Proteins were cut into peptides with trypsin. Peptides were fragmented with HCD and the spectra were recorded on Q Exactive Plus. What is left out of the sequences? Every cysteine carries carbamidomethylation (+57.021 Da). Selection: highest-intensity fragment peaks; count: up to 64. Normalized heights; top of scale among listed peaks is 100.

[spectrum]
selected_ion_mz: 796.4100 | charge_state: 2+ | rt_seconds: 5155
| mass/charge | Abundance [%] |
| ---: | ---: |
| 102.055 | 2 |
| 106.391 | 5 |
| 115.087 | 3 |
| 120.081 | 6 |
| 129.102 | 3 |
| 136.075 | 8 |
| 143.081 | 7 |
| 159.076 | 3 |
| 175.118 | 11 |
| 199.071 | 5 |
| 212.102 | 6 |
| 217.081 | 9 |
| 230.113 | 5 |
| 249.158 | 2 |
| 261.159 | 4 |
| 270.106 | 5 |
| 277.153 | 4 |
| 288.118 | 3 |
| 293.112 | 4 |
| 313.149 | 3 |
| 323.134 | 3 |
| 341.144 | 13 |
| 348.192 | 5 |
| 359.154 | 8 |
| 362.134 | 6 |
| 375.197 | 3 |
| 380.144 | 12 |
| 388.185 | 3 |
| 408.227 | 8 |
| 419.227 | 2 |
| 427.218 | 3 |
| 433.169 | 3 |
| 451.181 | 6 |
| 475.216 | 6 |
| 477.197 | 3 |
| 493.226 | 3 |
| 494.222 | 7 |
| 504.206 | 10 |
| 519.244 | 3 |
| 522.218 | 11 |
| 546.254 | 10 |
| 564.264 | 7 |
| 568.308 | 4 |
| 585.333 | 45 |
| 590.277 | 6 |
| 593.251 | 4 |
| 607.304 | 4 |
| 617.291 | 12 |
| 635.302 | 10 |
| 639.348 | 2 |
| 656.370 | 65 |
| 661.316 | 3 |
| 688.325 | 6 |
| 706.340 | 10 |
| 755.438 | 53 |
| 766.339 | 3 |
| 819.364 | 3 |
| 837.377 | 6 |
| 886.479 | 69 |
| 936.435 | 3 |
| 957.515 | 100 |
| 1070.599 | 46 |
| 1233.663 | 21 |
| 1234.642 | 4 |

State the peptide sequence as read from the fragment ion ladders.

Since the precursor at m/z 796.4100 has charge 2+, its neutral mass is 1590.805 Da.

Take water plus a proton (19.018) as the start and read the y series from the C-terminus:
y1 175.118: +156.100 = R
y3 375.197: +200.079 = maybe A + E; order not shown
y5 585.333: +210.136 = maybe L/I + P; order not shown
y6 656.370: +71.037 = A
y7 755.438: +99.068 = V
y8 886.479: +131.041 = M
y9 957.515: +71.036 = A
y10 1070.599: +113.084 = L/I
y11 1233.663: +163.064 = Y
Subtracting the last y ion from MH+: 358.15 = residues not identified by this step

The b series goes from the N-terminus, and its starting value is a proton (1.007):
b2 143.081: +142.074 = a gap consistent with A + A
b3 230.113: +87.032 = S
b4 359.154: +129.041 = E
b5 522.218: +163.064 = Y
b6 635.302: +113.084 = L/I
b7 706.340: +71.038 = A
b8 837.377: +131.037 = M

That gives <142.074>SEYLAMVA<210.136><200.079>R; these steps do not settle the rest. Each L may be isoleucine.

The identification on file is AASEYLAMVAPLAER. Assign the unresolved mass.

142.074 Da is AA, whose residues add up to 142.074.
210.136 Da is PL, whose residues add up to 210.137.
200.079 Da is AE, whose residues add up to 200.080.
The whole peptide comes to 1590.808 Da, against 1590.805 measured.

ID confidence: 0.99
Fragment matches: 102.055 -> Imm-E, 115.087 -> a2, 136.075 -> Imm-Y, 143.081 -> b2, 159.076 -> int AS, 175.118 -> y1, 199.071 -> int SE-18, 212.102 -> b3-18, 217.081 -> int SE, 230.113 -> b3, 249.158 -> int YL-28, 270.106 -> int ASE-18, 277.153 -> int YL, 288.118 -> int ASE, 293.112 -> int EY, 341.144 -> b4-18, 348.192 -> int YLA, 359.154 -> b4, 362.134 -> int SEY-18, 375.197 -> y3, 380.144 -> int SEY, 451.181 -> int ASEY, 493.226 -> int SEYL, 494.222 -> a5, 504.206 -> b5-18, 522.218 -> b5, 568.308 -> y5-17, 585.333 -> y5, 607.304 -> a6, 617.291 -> b6-18, 635.302 -> b6, 639.348 -> y6-17, 656.370 -> y6, 688.325 -> b7-18, 706.340 -> b7, 755.438 -> y7, 819.364 -> b8-18, 837.377 -> b8, 886.479 -> y8, 957.515 -> y9, 1070.599 -> y10, 1233.663 -> y11